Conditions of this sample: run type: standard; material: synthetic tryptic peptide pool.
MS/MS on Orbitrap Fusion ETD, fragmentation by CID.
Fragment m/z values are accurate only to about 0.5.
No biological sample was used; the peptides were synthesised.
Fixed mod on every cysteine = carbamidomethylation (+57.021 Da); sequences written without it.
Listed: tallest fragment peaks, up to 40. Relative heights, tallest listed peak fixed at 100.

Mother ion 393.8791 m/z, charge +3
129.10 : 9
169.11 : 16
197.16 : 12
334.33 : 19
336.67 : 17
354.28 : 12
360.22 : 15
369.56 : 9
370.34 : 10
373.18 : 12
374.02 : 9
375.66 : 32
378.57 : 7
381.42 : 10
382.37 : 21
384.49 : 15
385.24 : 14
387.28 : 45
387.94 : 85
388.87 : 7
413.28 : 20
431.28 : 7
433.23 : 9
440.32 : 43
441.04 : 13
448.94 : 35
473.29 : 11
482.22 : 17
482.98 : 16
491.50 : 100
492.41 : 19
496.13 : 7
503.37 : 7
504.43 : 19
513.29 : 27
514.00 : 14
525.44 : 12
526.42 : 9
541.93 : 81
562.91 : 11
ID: VVTPDGHGKNR (confidence 0.90)
Modifications: none; Molecular formula: C49H82N18O16; Theoretical neutral mass: 1178.6156 Da; Precursor mass error: -0.1 ppm; Intensity explained: 26%; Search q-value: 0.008; Observed mass: 1178.615 Da; Residues whose order the peaks leave open: P4-G8, K9-N10
Peak identities: b_8 2+ (382.37), precursor-H2O 3+ (387.94), y_8 2+ (441.04), y_9 2+ (491.50), b_10 2+ (503.37)